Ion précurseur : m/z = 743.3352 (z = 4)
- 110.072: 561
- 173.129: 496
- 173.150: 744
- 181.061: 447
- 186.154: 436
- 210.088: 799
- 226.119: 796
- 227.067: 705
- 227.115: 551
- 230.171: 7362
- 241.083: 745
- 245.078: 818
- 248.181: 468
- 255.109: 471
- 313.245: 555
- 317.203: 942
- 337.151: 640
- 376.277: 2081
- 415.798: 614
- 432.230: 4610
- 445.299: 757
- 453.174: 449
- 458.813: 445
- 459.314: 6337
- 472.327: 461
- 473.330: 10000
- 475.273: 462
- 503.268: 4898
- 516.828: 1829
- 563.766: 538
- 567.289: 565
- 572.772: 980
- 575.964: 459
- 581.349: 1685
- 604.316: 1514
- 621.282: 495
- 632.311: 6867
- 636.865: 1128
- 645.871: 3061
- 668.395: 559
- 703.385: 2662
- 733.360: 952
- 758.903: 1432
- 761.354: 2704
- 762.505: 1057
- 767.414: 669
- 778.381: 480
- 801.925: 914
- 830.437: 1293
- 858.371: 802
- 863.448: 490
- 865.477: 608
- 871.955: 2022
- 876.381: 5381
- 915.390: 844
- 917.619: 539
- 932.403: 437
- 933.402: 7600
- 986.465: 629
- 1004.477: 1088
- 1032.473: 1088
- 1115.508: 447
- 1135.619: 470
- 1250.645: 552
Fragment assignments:
mz,ion
473.330,y2+
933.402,b7+
230.171,cleaved tag
632.311,b4+
459.314,y4++
876.381,b6+
503.268,b3+
432.230,b2+
645.871,y7++
761.354,b5+
703.385,y8++
376.277,y1+
516.828,y5++
581.349,y6++
604.316,a4+
758.903,y9-NH3++
830.437,y11-H3PO4++
636.865,y7-H2O++
1004.477,a8+
1032.473,b8+
733.360,a5+
317.203,b1+
801.925,y10-H3PO4++
915.390,b7-H2O+
245.078,internal ED
858.371,b6-H2O+
445.299,internal SK[TMT6plex]
227.067,internal ED-H2O
767.414,y9++
415.798,y3++
917.619,y4+
475.273,a3+
1115.508,b9-H3PO4+
Rank 1: [TMT6plex]-SDAEEDGVT[Phospho]GS[Phospho]QDEEDSK[TMT6plex]PK[TMT6plex] (near certain, 99%)
Modified residues: a TMT 6/10/11-plex tag on the N-terminus, phosphorylation on T9, phosphorylation on S11, a TMT 6/10/11-plex tag on K18 and a TMT 6/10/11-plex tag on K20; Molecular formula: C107[13C]12H193N26[15N]3O54P2; Monoisotopic mass: 2969.3037 Da; Error: +2.7 ppm; Share of listed intensity explained: 81%; Backbone bonds with an ion: 17 of 19; Order not fixed by the main ion series: T9-S11

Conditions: Source organism: Mus musculus. The sample: strain: C57BL/6J; material: pancreatic islets.